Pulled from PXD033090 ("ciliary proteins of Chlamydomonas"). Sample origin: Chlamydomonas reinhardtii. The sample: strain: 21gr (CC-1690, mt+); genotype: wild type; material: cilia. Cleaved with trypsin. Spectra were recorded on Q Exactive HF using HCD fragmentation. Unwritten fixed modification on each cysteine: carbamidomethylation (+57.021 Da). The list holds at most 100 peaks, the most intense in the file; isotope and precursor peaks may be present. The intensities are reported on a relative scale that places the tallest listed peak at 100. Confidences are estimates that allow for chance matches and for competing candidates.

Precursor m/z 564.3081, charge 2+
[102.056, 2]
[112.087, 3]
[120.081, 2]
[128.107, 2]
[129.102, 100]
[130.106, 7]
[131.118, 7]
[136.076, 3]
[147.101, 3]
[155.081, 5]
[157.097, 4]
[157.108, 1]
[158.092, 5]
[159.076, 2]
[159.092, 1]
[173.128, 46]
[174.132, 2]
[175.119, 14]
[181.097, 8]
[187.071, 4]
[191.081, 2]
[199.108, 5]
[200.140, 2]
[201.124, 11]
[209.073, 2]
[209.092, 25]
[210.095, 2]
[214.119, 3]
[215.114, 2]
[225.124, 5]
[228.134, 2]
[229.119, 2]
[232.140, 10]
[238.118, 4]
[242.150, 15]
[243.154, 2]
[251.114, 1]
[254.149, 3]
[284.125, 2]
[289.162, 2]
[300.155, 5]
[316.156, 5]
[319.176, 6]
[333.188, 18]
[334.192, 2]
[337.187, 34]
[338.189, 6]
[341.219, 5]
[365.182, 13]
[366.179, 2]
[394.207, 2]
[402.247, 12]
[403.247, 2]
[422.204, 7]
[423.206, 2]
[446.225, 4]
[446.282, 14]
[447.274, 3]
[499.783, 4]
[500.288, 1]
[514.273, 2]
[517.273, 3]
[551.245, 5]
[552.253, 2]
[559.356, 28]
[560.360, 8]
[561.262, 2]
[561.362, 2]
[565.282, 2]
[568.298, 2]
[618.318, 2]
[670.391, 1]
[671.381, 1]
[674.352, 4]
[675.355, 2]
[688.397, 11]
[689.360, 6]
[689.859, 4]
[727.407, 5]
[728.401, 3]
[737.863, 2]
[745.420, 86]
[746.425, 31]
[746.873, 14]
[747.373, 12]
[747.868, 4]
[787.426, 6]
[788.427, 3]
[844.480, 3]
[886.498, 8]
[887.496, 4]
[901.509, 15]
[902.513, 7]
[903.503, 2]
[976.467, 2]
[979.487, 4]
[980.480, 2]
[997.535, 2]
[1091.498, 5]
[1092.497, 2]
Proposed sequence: EPGVGELLTGR - 99%
Elemental formula: C48H82N14O17
Theoretical neutral mass: 1126.5982 Da
Explained intensity: 43%
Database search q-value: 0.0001
Organism: Chlamydomonas reinhardtii
Precursor neutral mass: 1126.602 Da
Peaks accounted for: a1+ at 102.056 | imm(R-NH3) at 112.087 | y1-H2O+ at 157.108 | y1-NH3+ at 158.092 | y1+ at 175.119 | a2+ at 199.108 | b2-H2O+ at 209.092 | b2-H2O+ isotope at 210.095 | internal-GVG at 214.119 | y2-NH3+ at 215.114 | y2+ at 232.140 | internal-PGV at 254.149 | b3+ at 284.125 | internal-GEL at 300.155 | y3+ at 333.188 | y3+ isotope at 334.192 | b4-H2O+ at 365.182 | b5-H2O+ at 422.204 | b5-H2O+ isotope at 423.206 | y10++ at 499.783 | y10++ isotope at 500.288 | b6-H2O+ at 551.245 | b6-H2O+ isotope at 552.253 | y5+ at 559.356 | y5+ isotope at 560.360 | y5+ 2nd isotope at 561.362 | y6-H2O+ at 670.391 | y6+ at 688.397 | y7-H2O+ at 727.407 | y7+ at 745.420 | y7+ isotope at 746.425 | y8+ at 844.480 | y9+ at 901.509 | y9+ isotope at 902.513